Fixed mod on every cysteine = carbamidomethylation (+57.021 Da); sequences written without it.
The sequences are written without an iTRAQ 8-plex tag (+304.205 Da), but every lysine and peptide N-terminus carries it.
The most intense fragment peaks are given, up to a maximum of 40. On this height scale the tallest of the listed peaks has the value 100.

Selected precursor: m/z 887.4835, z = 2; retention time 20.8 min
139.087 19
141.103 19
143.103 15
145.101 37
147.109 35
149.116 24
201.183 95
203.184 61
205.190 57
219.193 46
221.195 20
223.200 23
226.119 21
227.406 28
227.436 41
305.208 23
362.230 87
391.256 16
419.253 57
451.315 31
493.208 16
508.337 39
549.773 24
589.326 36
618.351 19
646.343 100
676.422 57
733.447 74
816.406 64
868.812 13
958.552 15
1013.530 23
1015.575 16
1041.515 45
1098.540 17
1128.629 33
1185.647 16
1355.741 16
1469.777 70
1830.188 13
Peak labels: 451.315 -> y1 +K, 508.337 -> y2 +G, 676.422 -> y4 +PA, 733.447 -> y5 +G, 958.552 -> y7 +PQ, 1015.575 -> y8 +G, 1128.629 -> y9 +P[+15.9949], 1185.647 -> y10 +G, 362.230 -> b1 +G, 419.253 -> b2 +G, 589.326 -> b4 +P[+15.9949]G, 646.343 -> b5 +G, 816.406 -> b7 +P[+15.9949]G, 1041.515 -> b9 +PQ, 1098.540 -> b10 +G, 391.256 -> a2, 618.351 -> a5, 1013.530 -> a9, 226.119 -> internal-PQ, 305.208 -> cleaved tag
Call: GGP[+15.9949]GGP[+15.9949]GPQGPAGK, likely, 75%

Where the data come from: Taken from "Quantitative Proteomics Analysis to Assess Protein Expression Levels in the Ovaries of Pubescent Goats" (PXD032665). The sample was sourced from Capra hircus. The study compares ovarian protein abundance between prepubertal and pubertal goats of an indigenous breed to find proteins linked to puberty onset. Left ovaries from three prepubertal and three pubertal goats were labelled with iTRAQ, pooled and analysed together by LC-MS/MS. The sample: strain: Anhui white goat; material: ovary; itraq mix: prepubertal and pubertal ovaries. Digestion: trypsin. Which instrument? Q Exactive HF.